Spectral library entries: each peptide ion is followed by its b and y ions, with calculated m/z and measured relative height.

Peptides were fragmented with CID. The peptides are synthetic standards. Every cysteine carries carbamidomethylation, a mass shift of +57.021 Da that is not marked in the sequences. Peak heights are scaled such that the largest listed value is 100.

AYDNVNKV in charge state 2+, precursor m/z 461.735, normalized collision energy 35
235.11 30 b(2)
246.18 11 y(2)
350.13 12 b(3)
360.22 29 y(3)
403.20 35 b(7)++
426.22 12 y(7)++
563.25 22 b(5)
573.34 17 y(5)
677.29 13 b(6)
688.36 100 y(6)
805.38 37 b(7)
851.43 2 y(7)

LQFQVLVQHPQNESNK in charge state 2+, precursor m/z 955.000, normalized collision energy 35
348.19 3 y(3)
389.22 3 b(3)
477.23 3 y(4)
517.28 4 b(4)
591.27 8 y(5)
616.35 11 b(5)
696.87 4 y(12)++
719.33 7 y(6)
729.43 12 b(6)
760.89 5 y(13)++
781.41 5 b(13)++
816.38 100 y(7)
824.93 1 b(14)++
828.50 16 b(7)
834.43 31 y(14)++
881.95 7 b(15)++
898.46 2 y(15)++
1081.50 25 y(9)
1093.62 59 b(9)
1180.57 46 y(10)
1190.67 3 b(10)
1293.65 52 y(11)
1318.73 8 b(11)
1392.72 16 y(12)
1432.77 6 b(12)
1520.78 4 y(13)
1561.81 12 b(13)
1648.84 3 b(14)
1667.85 5 y(14)
1762.89 3 b(15)

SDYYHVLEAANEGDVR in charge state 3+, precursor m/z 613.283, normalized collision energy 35
175.12 2 y(1)
203.07 2 b(2)
274.19 24 y(2)
345.16 11 y(6)++
366.13 3 b(3)
380.68 4 y(7)++
389.21 5 y(3)
416.20 6 y(8)++
439.71 5 b(7)++
446.24 47 y(4)
480.72 3 y(9)++
504.23 14 b(8)++
537.26 2 y(10)++
539.75 41 b(9)++
575.28 100 y(5)
586.80 3 y(11)++
632.29 14 b(11)++
655.33 2 y(12)++
666.25 2 b(5)
689.32 47 y(6)
696.81 56 b(12)++
725.32 5 b(13)++
736.86 2 y(13)++
760.36 11 y(7)
765.32 3 b(6)
782.83 17 b(14)++
818.39 10 y(14)++
831.40 6 y(8)
832.37 8 b(15)++
878.40 7 b(7)
960.44 3 y(9)
1007.45 10 b(8)
1078.48 11 b(9)
1149.52 11 b(10)

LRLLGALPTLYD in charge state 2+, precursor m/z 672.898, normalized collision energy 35
270.19 2 b(2)
297.11 19 y(2)
383.28 2 b(3)
410.19 3 y(3)
468.31 7 b(9)++
496.36 8 b(4)
511.24 7 y(4)
524.85 16 b(10)++
553.38 3 b(5)
606.38 100 b(11)++
608.29 89 y(5)
616.36 8 y(11)++
624.42 21 b(6)
721.38 15 y(6)
737.50 85 b(7)
834.56 2 b(8)
849.44 6 y(8)
935.60 11 b(9)
962.52 1 y(9)
1048.69 47 b(10)
1075.60 3 y(10)

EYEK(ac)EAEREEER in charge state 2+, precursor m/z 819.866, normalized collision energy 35
293.11 4 b(2)
304.16 30 y(2)
396.67 1 b(6)++
422.16 5 b(3)
424.20 2 y(6)++
433.20 30 y(3)
459.72 15 y(7)++
461.20 1 b(7)++
524.24 13 y(8)++
539.25 2 b(8)++
562.25 29 y(4)
592.26 5 b(4)
603.77 5 b(9)++
609.29 89 y(9)++
673.81 20 y(10)++
718.35 31 y(5)
721.30 6 b(5)
732.81 1 b(11)++
755.34 100 y(11)++
792.34 6 b(6)
847.39 2 y(6)
918.43 15 y(7)
921.38 6 b(7)
1047.47 2 y(8)
1077.48 15 b(8)
1206.53 28 b(9)
1335.57 62 b(10)
1464.61 61 b(11)

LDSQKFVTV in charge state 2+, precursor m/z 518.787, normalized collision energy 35
219.13 57 y(2)
229.12 2 b(2)
316.15 11 b(3)
318.20 7 y(3)
360.19 1 b(6)++
404.73 5 y(7)++
409.72 4 b(7)++
444.21 14 b(4)
460.25 67 b(8)++
462.25 5 y(8)++
465.27 10 y(4)
572.30 11 b(5)
593.37 7 y(5)
719.37 17 b(6)
721.42 13 y(6)
808.46 1 y(7)
818.44 100 b(7)
919.49 34 b(8)

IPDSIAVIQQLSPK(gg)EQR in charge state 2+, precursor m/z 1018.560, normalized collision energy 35
303.18 2 y(2)
326.17 2 b(3)
413.20 3 b(4)
432.22 4 y(3)
526.29 3 b(5)
597.32 7 b(6)
670.87 1 y(10)++
674.36 2 y(4)
696.39 22 b(7)
755.92 2 y(12)++
771.41 100 y(5)
809.48 11 b(8)
812.46 1 y(13)++
855.98 5 y(14)++
858.44 93 y(6)
867.48 1 b(15)++
913.49 4 y(15)++
937.54 10 b(9)
962.02 19 y(16)++
971.53 31 y(7)
1065.59 15 b(10)
1099.59 24 y(8)
1178.68 26 b(11)
1227.64 39 y(9)
1265.71 11 b(12)
1340.73 36 y(10)
1439.80 13 y(11)
1510.83 11 y(12)
1604.90 3 b(14)
1733.94 3 b(15)
1862.00 3 b(16)

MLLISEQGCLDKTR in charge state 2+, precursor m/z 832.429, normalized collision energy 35
245.13 7 b(2)
276.17 4 y(2)
358.22 27 b(3)
404.26 27 y(3)
425.22 2 y(7)++
471.30 4 b(4)
489.25 1 y(8)++
519.29 11 y(4)
553.77 2 y(9)++
558.33 2 b(5)
597.28 22 y(10)++
632.37 8 y(5)
653.82 39 y(11)++
687.37 3 b(6)
710.37 49 y(12)++
766.91 11 y(13)++
792.40 13 y(6)
815.43 6 b(7)
849.42 46 y(7)
872.45 2 b(8)
977.48 35 y(8)
1032.49 3 b(9)
1106.53 29 y(9)
1145.57 2 b(10)
1193.56 100 y(10)
1260.60 10 b(11)
1306.64 24 y(11)
1388.69 1 b(12)
1419.73 6 y(12)
1489.74 4 b(13)

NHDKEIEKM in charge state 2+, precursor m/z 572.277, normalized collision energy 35
252.11 20 b(2)
260.64 9 y(4)++
278.15 29 y(2)
312.64 17 b(5)++
367.14 14 b(3)
389.21 9 y(6)++
407.20 20 y(3)
433.70 9 b(7)++
446.73 6 y(7)++
495.23 11 b(4)
497.75 100 b(8)++
515.26 34 y(8)++
520.28 3 y(4)
624.27 6 b(5)
649.32 3 y(5)
737.36 20 b(6)
777.42 14 y(6)
866.40 80 b(7)
892.44 40 y(7)
994.50 9 b(8)

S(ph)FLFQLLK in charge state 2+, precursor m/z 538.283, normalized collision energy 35
260.20 15 y(2)
315.07 9 b(2)
373.28 20 y(3)
381.25 5 y(6)++
428.16 64 b(3)
454.78 2 y(7)++
501.34 37 y(4)
575.23 12 b(4)
648.41 100 y(5)
703.29 6 b(5)
761.49 37 y(6)
816.37 6 b(6)
908.56 1 y(7)
929.45 13 b(7)

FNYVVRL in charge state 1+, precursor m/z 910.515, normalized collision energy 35
262.12 11 b(2)
288.20 4 y(2)
387.27 5 y(3)
425.18 70 b(3)
486.34 4 y(4)
524.25 30 b(4)
623.32 15 b(5)
649.40 9 y(5)
763.45 7 y(6)
779.42 100 b(6)

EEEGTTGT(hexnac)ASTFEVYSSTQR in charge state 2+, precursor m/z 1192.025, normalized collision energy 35
404.23 3 y(3)
491.26 19 y(4)
546.20 2 b(5)
578.29 62 y(5)
647.25 4 b(6)
704.27 3 b(7)
741.35 100 y(6)
840.42 68 y(7)
868.90 6 y(14)++
969.46 46 y(8)
1008.40 4 b(8)
1116.53 38 y(9)
1127.50 5 y(19)++
1166.47 2 b(10)
1217.58 25 y(10)
1304.61 65 y(11)
1375.65 35 y(12)
1736.80 1 y(14)